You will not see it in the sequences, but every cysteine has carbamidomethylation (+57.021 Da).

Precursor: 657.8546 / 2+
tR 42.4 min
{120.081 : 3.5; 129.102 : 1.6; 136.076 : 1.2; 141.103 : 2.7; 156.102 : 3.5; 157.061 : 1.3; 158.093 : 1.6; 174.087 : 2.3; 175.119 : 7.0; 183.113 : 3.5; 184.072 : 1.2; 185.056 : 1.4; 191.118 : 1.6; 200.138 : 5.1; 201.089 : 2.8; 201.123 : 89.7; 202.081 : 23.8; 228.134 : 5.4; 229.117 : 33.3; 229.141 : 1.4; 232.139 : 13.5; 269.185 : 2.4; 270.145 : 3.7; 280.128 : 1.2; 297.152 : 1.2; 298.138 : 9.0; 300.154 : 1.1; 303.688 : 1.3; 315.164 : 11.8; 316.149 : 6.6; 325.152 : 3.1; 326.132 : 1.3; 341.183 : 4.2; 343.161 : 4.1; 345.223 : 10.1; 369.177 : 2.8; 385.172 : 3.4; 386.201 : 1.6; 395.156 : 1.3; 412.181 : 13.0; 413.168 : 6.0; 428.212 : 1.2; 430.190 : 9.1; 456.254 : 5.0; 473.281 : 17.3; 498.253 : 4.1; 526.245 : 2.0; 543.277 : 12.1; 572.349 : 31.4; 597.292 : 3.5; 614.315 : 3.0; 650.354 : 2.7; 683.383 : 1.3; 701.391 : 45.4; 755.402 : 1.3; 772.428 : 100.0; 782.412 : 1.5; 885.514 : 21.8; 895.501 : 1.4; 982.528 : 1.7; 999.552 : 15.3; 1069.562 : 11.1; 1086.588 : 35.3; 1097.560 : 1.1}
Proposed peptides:
- DISNLAEVQLGR | very strong, 99%
PTMs: none; Calculated mass: 1313.6939 Da; Observed mass: 1313.695 Da
Fragment annotation:
158.093,y1-NH3
174.087,int SN-CO
175.119,y1
184.072,int SN-H2O
200.138,int NL-CO
201.123,a2
202.081,int SN
228.134,int NL
229.117,b2
232.139,y2
298.138,b3-H2O
300.154,int AEV
315.164,int ISN
316.149,b3
345.223,y3
386.201,int SNLA
412.181,b4-H2O
413.168,b4-NH3
428.212,int NLAE
430.190,b4
456.254,y4-NH3
473.281,y4
526.245,b5-NH3
543.277,b5
572.349,y5
597.292,b6-NH3
614.315,b6
683.383,y6-H2O
701.391,y6
755.402,y7-NH3
772.428,y7
885.514,y8
982.528,y9-NH3
999.552,y9
1069.562,y10-NH3
1086.588,y10

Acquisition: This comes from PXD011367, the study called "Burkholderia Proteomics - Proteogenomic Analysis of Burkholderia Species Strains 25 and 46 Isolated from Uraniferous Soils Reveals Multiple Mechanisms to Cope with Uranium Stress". The sample was obtained from Burkholderia sp. H5.7(2011). Digested with trypsin. Spectrometer: Q Exactive.